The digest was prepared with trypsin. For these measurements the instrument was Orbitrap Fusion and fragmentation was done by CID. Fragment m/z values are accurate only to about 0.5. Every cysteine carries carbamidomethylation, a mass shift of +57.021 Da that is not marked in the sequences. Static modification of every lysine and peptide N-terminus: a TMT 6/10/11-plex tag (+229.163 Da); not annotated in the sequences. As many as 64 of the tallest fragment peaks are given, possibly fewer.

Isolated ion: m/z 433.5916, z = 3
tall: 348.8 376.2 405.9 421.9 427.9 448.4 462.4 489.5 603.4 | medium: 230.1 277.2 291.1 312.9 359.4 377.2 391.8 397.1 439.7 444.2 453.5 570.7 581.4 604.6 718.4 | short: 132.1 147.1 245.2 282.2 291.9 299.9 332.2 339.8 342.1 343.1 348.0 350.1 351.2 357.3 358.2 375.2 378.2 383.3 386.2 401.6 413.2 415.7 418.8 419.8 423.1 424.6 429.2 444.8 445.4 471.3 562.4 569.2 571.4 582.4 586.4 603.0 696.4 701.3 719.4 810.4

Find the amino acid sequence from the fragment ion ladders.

At charge 3+, a precursor m/z of 433.5916 gives a neutral mass of 1297.753 Da.

y ions: C-terminus first, starting mass water plus a proton (19.018):
y1 376.2: +357.2 = K(+229.16)
y2 489.5: +113.3 = L/I
y3 603.4: +113.9 = N
y4 718.4: +115.0 = D
From the end of the y ladder to the whole peptide (MH+): 580.4 = residues not identified by this step

The b series is read from the N-terminus and starts from a proton (1.007):
b2 444.2: +443.2 = tentatively D + V, or L/I + T, after taking off the terminal +229.16, order unknown
b3 581.4: +137.2 = H
b4 696.4: +115.0 = D
Taking water and the last b ion from MH+ leaves 584.3 = residues not identified by this step

So far the sequence reads <443.2>HDNLK, with masses in place of the unread parts. Any L could be I.

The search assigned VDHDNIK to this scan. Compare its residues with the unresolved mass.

The gap of 443.2 is (tmt)-VD, calculated 443.258.
The whole peptide comes to 1297.740 Da, against 1297.753 measured.

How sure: confident
Peaks accounted for:
376.2: y1
489.5: y2
603.4: y3
718.4: y4
444.2: b2
581.4: b3
291.1: b3^2
696.4: b4
348.8: b4^2
405.9: b5^2
462.4: b6^2
586.4: y3-NH3
359.4: y1-NH3 or y4^2
397.1: b5-H2O^2 or b5-NH3^2
427.9: prec-H2O^3
377.2: y1+i
582.4: b3+i
604.6: y3+i
719.4: y4+i